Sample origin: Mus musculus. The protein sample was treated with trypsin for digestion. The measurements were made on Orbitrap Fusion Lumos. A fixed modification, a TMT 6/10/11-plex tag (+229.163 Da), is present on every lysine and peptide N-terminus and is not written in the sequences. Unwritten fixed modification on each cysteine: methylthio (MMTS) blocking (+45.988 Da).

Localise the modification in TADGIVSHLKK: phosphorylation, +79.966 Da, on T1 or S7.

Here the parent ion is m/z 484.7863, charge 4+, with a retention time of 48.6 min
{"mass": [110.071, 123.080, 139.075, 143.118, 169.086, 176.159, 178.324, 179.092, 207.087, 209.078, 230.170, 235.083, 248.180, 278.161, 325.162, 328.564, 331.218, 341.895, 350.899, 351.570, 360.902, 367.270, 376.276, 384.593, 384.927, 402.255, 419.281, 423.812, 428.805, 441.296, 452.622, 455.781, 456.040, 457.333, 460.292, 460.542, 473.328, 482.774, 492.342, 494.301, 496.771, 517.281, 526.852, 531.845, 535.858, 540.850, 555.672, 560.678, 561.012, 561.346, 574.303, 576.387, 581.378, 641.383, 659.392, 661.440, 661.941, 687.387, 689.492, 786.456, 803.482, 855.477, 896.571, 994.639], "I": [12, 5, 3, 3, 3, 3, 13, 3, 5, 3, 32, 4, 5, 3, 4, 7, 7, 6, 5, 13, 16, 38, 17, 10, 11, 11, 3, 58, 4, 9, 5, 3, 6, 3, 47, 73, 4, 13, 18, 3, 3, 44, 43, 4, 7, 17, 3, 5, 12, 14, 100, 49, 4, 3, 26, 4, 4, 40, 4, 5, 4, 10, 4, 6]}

The modification must be on S7, not on T1, to fit b3 at 517.281, b4 at 574.303 and b5 at 687.387. The modification is placed on S7, which gives TADGIVS[Phospho]HLKK.

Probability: 0.99
Peak assignments: b4 = 574.303; precursor-H3PO4^4+ iso1 = 460.542; y3^2+ = 423.812; y6-H3PO4^2+ = 576.387; precursor-H3PO4^4+ = 460.292; b3 = 517.281; y5-H3PO4^2+ = 526.852; b5 = 687.387; y2^2+ = 367.270; whole tag = 230.170; a5 = 659.392; y4^2+ = 492.342; y1 = 376.276; immonium H = 110.071; b2 = 402.255; b7-H3PO4 = 855.477; b1 = 331.218; y4^3+ = 328.564; b6 = 786.456; y8-H3PO4^2+ iso1 = 661.941; y8-H3PO4^2+ = 661.440; b8-H3PO4^2+ = 496.771